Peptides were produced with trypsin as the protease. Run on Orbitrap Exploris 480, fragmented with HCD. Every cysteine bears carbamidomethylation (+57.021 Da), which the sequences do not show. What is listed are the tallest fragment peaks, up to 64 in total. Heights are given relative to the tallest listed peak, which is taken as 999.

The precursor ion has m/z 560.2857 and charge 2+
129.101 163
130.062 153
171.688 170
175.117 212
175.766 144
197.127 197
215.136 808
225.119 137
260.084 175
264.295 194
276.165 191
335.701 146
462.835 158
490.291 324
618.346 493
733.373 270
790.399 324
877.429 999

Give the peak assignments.
mz,ion
175.117,y1 +R
276.165,y2 +T
490.291,y4 +TL
618.346,y5 +Q
733.373,y6 +D
790.399,y7 +G
877.429,y8 +S
225.119,b2-H2O
215.136,a2
260.084,internal SGD

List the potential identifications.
{"ELSGDQTLTR": "firm"}

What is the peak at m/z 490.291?
What appears at m/z 490.291 is y4, namely the last 4 residues (TLTR), charge 1+.

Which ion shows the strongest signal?
The signal at m/z 877.429 corresponds to y8, namely the last 8 residues (SGDQTLTR), charge 1+.